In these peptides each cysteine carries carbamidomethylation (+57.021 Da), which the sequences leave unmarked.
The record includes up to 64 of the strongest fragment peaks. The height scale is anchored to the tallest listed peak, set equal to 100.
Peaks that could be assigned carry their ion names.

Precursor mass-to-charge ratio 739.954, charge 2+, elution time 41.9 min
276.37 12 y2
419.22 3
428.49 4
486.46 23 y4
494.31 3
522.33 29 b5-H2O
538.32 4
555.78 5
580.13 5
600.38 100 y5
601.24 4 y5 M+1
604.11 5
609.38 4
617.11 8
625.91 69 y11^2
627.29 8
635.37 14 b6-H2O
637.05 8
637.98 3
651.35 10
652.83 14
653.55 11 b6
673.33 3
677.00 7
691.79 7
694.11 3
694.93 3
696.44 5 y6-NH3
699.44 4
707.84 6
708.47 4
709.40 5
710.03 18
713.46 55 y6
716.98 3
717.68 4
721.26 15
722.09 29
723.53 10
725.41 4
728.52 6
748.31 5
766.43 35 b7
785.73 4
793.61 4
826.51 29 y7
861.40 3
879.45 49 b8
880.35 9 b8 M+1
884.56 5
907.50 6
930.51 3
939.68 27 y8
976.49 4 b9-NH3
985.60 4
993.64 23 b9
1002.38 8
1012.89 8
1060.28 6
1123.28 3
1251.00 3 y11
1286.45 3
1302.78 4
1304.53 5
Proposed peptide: DIPTLLIINPITR (99%)
Mods: none
Formula: C68H119N17O19
Intensity explained: 64%
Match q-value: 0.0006
Protein: UBX domain-containing protein (Tb03.5L5.500, Q580U3)
Residues: 187-199
Species: Trypanosoma brucei
Measured neutral mass: 1477.893 Da

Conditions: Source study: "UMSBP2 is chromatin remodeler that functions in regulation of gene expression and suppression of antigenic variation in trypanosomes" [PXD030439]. Biological source: Trypanosoma brucei. Sample conditions: material: cell lysate; treatment: affinity pull-down with TbUMSBP2 bait; extract: high-salt eluate, SDS-PAGE gel band, tryptic digest. The protease used was trypsin. Spectra from LTQ Orbitrap, fragmentation method CID. Expect fragment mass errors of up to 0.5 m/z.